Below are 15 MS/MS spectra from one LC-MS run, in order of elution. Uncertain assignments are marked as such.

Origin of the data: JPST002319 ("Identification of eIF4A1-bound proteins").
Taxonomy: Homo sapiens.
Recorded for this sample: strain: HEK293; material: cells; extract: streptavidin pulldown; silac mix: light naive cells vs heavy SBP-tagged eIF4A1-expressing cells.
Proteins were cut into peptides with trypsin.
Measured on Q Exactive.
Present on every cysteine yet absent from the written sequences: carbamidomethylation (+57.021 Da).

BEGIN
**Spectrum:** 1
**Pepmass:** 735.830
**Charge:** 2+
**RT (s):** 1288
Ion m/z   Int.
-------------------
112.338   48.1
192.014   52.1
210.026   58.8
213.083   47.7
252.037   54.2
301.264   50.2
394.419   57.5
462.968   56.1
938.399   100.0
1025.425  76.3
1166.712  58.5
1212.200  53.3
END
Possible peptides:
  SSASLSGSSSSSSSSR(+10), weak
What each peak is: b11 at 938.399, b12 at 1025.425

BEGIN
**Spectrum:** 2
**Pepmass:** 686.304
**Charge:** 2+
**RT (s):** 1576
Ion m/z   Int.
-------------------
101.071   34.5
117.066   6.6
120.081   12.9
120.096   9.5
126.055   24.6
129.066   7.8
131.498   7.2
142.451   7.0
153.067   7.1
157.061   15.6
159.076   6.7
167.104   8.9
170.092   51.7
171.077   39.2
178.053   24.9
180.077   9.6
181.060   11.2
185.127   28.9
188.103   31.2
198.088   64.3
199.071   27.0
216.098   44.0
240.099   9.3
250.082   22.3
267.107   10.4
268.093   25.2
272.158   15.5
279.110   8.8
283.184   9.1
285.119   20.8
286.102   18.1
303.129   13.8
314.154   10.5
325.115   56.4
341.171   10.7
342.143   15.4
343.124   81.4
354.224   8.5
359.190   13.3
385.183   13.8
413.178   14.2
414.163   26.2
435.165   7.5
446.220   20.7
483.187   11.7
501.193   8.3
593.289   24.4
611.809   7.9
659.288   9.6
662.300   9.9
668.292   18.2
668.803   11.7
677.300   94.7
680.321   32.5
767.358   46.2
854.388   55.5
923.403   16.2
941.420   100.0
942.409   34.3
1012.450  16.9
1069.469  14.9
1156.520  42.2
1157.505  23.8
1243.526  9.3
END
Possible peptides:
  QSSGASSSSFSSSR(+10), very strong
Formula: C46[13C]6H84N14[15N]4O25; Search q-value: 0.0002; Stretches of unproven order: none
What each peak is: y1 at 185.127, y2 at 272.158, y3 at 359.190, y4 at 446.220, y5 at 593.289, y6 at 680.321, y7 at 767.358, y8 at 854.388, y9 at 941.420, y10 at 1012.450, y11 at 1069.469, y12 at 1156.520, y13 at 1243.526, b2 at 216.098, b3 at 303.129, y6-H2O at 662.300, y9-H2O at 923.403, b2-H2O at 198.088, b2-NH3 at 199.071, b3-H2O at 285.119, b3-NH3 at 286.102, b4-H2O at 342.143, b4-NH3 at 343.124, b5-H2O at 413.178, b5-NH3 at 414.163, b6-NH3 at 501.193, a1 at 101.071, a2 at 188.103, parent-H2O++ at 677.300, int(GA) at 129.066, int(AS) at 159.076, immonium F at 120.081

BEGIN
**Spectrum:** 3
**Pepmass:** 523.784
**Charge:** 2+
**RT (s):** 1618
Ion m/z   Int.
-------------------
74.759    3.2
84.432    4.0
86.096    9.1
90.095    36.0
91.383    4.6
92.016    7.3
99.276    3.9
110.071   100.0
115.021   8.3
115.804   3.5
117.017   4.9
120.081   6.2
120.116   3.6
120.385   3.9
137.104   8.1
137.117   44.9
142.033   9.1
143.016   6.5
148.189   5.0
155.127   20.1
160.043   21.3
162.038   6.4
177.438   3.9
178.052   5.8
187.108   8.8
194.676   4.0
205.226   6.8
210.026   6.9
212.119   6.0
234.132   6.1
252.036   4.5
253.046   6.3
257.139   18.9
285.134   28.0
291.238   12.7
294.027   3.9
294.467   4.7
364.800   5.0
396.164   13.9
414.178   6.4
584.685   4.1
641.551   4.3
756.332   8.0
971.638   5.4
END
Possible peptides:
  HFELGGDK(+8)K(+8), very strong
Formula: C34[13C]12H71N9[15N]4O14; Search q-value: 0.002; Stretches of unproven order: H1-F2, L4-D7
What each peak is: y1 at 155.127, y2 at 291.238, b2 at 285.134, b3 at 414.178, b7 at 756.332, y1-H2O at 137.117, b3-H2O at 396.164, a2 at 257.139, immonium L/I at 86.096, immonium H at 110.071, immonium F at 120.081

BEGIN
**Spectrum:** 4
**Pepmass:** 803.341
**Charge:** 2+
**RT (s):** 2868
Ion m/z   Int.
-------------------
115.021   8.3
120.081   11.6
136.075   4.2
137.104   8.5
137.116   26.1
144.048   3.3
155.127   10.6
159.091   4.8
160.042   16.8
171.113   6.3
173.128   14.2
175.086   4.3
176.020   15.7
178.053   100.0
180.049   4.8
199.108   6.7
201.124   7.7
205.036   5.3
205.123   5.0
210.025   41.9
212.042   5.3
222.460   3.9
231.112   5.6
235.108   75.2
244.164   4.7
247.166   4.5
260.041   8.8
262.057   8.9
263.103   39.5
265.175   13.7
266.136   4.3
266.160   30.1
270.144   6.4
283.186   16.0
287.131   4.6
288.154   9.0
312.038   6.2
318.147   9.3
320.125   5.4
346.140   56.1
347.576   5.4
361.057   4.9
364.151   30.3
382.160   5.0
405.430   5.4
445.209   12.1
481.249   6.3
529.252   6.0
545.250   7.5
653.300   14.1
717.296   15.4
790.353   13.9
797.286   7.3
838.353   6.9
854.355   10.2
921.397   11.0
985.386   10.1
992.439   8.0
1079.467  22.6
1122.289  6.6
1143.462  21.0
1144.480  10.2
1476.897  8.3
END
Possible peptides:
  DFTVSAMHGDM(ox)DQK(+8), very strong
Formula: C59[13C]6H100N16[15N]2O25S2; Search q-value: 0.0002; Stretches of unproven order: D1-F2, S5-M7, G9-D10, M11-D12
What each peak is: y1 at 155.127, y2 at 283.186, y4 at 545.250, y6 at 717.296, y7 at 854.355, y10 at 1143.462, b2 at 263.103, b3 at 364.151, y1-H2O at 137.116, y2-H2O at 265.175, y2-NH3 at 266.160, y4-CH4SO at 481.249, y6-CH4SO at 653.300, y7-CH4SO at 790.353, y8-CH4SO at 921.397, y9-CH4SO at 992.439, y10-CH4SO at 1079.467, b3-H2O at 346.140, b4-H2O at 445.209, b11-CH4SO at 1144.480, a2 at 235.108, int(TVS-H2O) at 270.144, int(TVS) at 288.154, immonium F at 120.081

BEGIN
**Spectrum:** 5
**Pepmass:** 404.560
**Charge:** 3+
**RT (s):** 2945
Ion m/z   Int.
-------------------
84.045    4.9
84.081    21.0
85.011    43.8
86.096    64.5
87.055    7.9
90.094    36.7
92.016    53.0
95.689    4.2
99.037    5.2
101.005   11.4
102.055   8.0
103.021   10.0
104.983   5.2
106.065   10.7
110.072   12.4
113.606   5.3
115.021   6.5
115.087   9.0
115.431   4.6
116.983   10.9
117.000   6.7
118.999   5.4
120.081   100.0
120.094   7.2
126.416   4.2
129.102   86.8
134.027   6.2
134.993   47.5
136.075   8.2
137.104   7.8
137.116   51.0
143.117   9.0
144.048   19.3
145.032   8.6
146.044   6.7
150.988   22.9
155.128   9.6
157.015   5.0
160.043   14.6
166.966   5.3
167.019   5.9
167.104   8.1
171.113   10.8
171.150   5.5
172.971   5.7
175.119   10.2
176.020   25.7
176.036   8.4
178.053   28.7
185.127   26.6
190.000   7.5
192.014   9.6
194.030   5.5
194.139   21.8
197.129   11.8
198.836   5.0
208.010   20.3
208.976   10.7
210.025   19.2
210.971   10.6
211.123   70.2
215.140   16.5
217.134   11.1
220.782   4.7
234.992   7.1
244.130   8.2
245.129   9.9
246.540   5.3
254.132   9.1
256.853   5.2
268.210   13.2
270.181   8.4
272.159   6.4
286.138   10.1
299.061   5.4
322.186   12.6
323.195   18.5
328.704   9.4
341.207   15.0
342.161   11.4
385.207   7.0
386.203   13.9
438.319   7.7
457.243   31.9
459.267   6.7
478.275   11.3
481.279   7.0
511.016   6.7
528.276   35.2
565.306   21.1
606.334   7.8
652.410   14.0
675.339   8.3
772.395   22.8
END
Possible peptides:
  VGK(+8)FPFAANSR(+10), strong
Formula: C43[13C]12H84N10[15N]6O14; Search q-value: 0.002; Stretches of unproven order: V1-F4
What each peak is: y1 at 185.127, y2 at 272.159, y3 at 386.203, y4 at 457.243, y5 at 528.276, y6 at 675.339, y7 at 772.395, a2 at 129.102, parent++ at 606.334, int(GK(+8)F) at 341.207, immonium N at 87.055, immonium F at 120.081

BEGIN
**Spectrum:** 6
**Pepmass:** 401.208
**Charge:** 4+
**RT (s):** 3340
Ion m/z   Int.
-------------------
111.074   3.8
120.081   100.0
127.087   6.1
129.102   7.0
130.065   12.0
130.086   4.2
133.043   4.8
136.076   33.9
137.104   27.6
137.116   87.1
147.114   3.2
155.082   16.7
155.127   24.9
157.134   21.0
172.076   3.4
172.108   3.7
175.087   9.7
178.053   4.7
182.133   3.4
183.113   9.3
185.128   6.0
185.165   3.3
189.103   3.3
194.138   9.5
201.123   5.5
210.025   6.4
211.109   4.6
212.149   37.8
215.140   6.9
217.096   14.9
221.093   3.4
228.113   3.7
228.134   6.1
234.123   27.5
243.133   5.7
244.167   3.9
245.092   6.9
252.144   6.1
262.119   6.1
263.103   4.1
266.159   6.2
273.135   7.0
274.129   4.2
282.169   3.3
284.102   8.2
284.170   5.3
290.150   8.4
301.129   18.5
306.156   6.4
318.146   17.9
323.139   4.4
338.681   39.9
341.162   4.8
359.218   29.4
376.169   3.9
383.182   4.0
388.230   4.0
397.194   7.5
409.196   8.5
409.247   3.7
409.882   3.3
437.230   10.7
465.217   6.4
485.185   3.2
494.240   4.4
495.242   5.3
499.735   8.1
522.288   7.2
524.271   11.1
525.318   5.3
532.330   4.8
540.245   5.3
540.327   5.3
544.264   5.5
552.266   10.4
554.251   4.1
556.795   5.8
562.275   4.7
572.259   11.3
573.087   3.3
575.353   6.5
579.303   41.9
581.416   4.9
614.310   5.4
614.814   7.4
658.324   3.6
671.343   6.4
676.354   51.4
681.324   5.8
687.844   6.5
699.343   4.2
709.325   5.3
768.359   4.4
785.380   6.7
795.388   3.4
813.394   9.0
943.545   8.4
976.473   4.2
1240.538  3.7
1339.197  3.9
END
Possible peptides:
  INFDK(+8)YHPGYFGK(+8), very strong
Formula: C65[13C]12H104N14[15N]4O19; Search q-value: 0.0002; Stretches of unproven order: I1-N2, Y6-H7
What each peak is: y1 at 155.127, y2 at 212.149, y3 at 359.218, y4 at 522.288, y5 at 579.303, y5++ at 290.150, y6 at 676.354, y6++ at 338.681, y8 at 976.473, y9++ at 556.795, y10++ at 614.310, y10+++ at 409.882, y11++ at 687.844, b2 at 228.134, y1-H2O at 137.116, y2-H2O at 194.138, y5-NH3 at 562.275, b2-NH3 at 211.109, int(PGY) at 318.146, int(PGYF) at 465.217, int(DK(+8)YH) at 552.266, immonium F at 120.081, immonium Y at 136.076, y10++ 13C at 614.814

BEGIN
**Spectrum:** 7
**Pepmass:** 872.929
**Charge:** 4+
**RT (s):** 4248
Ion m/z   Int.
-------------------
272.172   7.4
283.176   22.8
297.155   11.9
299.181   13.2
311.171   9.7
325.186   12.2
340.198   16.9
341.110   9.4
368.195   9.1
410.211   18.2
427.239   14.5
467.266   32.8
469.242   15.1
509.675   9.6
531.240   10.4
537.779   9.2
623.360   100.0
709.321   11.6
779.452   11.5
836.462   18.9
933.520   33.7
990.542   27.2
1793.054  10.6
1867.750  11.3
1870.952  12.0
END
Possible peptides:
  SVGDGETVEFDVVEGEK(+8)GAEAANVTGPGGVPVQGSK(+8), weak
What each peak is: y3 at 299.181, y4 at 427.239, y6 at 623.360, y8 at 779.452, y9 at 836.462, y10 at 933.520, y10++ at 467.266, y11 at 990.542, y4-NH3 at 410.211, y12-NH3++ at 537.779, int(PGGV) at 311.171, int(PVQ) at 325.186, int(PVQGS) at 469.242

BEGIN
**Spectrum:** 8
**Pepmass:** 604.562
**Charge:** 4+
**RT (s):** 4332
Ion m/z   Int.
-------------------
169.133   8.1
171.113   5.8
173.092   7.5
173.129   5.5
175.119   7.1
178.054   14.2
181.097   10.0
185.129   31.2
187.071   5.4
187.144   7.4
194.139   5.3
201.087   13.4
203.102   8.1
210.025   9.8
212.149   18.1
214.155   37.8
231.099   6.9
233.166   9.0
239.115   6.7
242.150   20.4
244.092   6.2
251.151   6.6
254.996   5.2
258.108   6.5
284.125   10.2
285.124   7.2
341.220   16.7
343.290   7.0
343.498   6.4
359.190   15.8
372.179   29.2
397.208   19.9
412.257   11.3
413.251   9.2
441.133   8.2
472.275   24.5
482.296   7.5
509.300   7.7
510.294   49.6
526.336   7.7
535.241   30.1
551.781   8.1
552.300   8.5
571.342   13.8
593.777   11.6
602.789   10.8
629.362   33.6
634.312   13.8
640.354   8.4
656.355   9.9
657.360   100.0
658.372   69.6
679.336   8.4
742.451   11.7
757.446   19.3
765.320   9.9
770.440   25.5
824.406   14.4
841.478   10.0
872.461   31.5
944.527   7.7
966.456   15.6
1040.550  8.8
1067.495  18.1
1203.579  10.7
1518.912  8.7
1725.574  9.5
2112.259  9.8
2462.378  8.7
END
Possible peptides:
  R(+10)TELFIAAEGIHTGQFVYCGK(+8), very strong
Formula: C96[13C]12H165N23[15N]6O31S; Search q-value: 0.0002; Stretches of unproven order: R1-E3, A8-I11, G14-F16, G20-K21
What each peak is: y2 at 212.149, y3 at 372.179, y4 at 535.241, y5 at 634.312, y8 at 966.456, y9 at 1067.495, y10++ at 602.789, b3 at 397.208, b4 at 510.294, b5 at 657.360, b6 at 770.440, b7 at 841.478, y2-H2O at 194.139, y10-H2O++ at 593.777, y12-NH3++ at 679.336, a4 at 482.296, a5 at 629.362, a6 at 742.451, int(AEG) at 258.108

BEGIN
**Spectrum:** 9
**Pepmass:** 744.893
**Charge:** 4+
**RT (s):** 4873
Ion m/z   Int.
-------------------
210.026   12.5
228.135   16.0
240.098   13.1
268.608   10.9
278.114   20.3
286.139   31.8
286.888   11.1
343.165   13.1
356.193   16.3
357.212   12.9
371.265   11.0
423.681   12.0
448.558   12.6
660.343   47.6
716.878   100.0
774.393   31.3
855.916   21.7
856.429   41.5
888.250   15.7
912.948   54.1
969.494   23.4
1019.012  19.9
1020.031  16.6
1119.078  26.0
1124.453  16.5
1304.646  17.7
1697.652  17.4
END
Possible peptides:
  GIDVQQVSLVINYDLPTNR(+10)ENYIHR(+10), strong
Formula: C118[13C]12H206N30[15N]8O41; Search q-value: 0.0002; Stretches of unproven order: G1-D3, V4-V7, S8-L9, P16-R25
What each peak is: y10++ at 660.343, y11++ at 716.878, y12++ at 774.393, y13++ at 855.916, y14++ at 912.948, y15++ at 969.494, y16++ at 1019.012, y18++ at 1119.078, b3 at 286.139, int(VQ) at 228.135, int(NY) at 278.114, int(VQQ) at 356.193

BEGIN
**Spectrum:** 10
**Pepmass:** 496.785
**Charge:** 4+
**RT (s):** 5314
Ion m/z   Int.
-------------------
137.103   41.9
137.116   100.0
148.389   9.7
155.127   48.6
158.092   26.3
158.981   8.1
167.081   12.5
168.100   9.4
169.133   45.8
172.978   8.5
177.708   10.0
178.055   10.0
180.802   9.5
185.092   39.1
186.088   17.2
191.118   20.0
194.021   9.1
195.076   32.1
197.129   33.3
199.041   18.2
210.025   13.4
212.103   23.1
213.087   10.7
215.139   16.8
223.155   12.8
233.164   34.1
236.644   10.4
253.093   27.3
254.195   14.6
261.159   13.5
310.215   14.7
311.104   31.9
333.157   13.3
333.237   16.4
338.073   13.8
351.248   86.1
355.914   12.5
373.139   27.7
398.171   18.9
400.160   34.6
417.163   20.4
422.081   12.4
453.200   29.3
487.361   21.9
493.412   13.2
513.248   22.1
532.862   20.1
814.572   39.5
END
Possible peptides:
  DPNAFLFDHLLTLK(+8)PVK(+8), very strong
Formula: C82[13C]12H146N18[15N]4O24; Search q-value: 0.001; Stretches of unproven order: D1-P2, N3-A4, F5-D8, H9-L10, L11-L13
What each peak is: y1 at 155.127, y2 at 254.195, y3 at 351.248, y4 at 487.361, y7 at 814.572, y9++ at 532.862, b2 at 213.087, b4 at 398.171, y1-H2O at 137.116, y3-H2O at 333.237, b2-H2O at 195.076, a2 at 185.092, int(NAF) at 333.157, int(FDH) at 400.160, int(LFDH) at 513.248

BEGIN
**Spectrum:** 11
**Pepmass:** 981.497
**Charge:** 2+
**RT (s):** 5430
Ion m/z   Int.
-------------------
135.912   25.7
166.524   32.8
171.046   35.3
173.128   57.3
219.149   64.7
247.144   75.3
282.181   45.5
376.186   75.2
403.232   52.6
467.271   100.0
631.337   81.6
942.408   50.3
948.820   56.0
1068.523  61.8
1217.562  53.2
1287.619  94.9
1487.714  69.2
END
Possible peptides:
  VFEVSLADLQNDEVAFR(+10), strong
Formula: C81[13C]6H134N18[15N]4O29; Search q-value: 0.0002; Stretches of unproven order: V1-F2, V4-L6, A7-D12, E13-V14, A15-R17
What each peak is: y3 at 403.232, y5 at 631.337, y11 at 1287.619, b2 at 247.144, b3 at 376.186, a2 at 219.149

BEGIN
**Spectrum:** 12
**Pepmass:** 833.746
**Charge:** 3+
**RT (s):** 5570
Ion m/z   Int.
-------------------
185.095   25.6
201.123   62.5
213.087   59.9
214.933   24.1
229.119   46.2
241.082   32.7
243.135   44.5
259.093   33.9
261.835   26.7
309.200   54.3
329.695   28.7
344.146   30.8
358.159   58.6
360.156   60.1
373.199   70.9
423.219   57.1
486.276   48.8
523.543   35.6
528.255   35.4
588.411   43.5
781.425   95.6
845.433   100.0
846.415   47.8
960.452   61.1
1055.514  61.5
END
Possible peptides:
  AFK(+8)DIDIEDLEELDPDFIM(ox)AK(+8), strong
Formula: C99[13C]12H171N19[15N]4O39S; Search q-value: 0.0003; Stretches of unproven order: A1-D9, L10-L13, P15-F17, M19-K21
What each peak is: y3 at 373.199, y4 at 486.276, y7 at 845.433, y7++ at 423.219, y8 at 960.452, b9 at 1055.514, b9++ at 528.255, y3-CH4SO at 309.200, int(DID) at 344.146, int(DIE) at 358.159, int(PDF) at 360.156

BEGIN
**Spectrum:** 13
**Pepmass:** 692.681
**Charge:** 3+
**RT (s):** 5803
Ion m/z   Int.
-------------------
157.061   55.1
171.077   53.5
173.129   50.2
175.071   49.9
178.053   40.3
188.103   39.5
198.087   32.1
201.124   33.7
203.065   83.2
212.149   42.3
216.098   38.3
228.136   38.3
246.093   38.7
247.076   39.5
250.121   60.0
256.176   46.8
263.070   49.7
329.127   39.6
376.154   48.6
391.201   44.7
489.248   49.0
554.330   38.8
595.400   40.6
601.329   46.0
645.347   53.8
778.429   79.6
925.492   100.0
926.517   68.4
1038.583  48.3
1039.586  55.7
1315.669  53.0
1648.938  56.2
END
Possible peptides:
  SDMNTVLNYIFSHAQVTK(+8), strong
Formula: C85[13C]6H142N22[15N]2O29S; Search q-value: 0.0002; Stretches of unproven order: S1-D2, M3-L7, S12-H13, A14-V16, T17-K18
What each peak is: y2 at 256.176, y5 at 554.330, y7 at 778.429, y8 at 925.492, y9 at 1038.583, y10++ at 601.329, y11 at 1315.669, b2 at 203.065, a2 at 175.071, y9 13C at 1039.586

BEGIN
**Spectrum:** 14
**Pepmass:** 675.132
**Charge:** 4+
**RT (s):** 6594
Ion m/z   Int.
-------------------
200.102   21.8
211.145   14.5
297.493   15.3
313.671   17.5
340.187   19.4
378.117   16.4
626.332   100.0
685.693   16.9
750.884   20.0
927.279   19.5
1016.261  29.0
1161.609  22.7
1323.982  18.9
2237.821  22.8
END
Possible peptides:
  AQLVVIAHDVDPIELVVFLPALCR(+10), weak
What each peak is: y5 at 626.332, y5++ at 313.671, b2 at 200.102, b11 at 1161.609, int(PI) at 211.145, int(PIE) at 340.187

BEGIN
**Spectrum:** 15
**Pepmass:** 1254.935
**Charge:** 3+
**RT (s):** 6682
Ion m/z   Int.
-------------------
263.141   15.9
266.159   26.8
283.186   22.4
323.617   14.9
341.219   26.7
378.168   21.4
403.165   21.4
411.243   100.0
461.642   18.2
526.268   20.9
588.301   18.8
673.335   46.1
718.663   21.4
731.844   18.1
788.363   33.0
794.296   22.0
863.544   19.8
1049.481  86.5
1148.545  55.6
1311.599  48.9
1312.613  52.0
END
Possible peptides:
  VIQQESYTYK(+8)DPITEFVECLYVNFDFDGAQK(+8), strong
Formula: C159[13C]12H248N34[15N]4O55S; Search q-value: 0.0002; Stretches of unproven order: V1-Q3, Q4-L20, N23-F24, G28-A29, Q30-K31
What each peak is: y2 at 283.186, y4 at 411.243, y5 at 526.268, y6 at 673.335, y7 at 788.363, y9 at 1049.481, y10 at 1148.545, y11 at 1311.599, b3 at 341.219, y2-NH3 at 266.159, int(YV) at 263.141, int(TEF) at 378.168, int(ECL) at 403.165, int(PITEF) at 588.301, y11 13C at 1312.613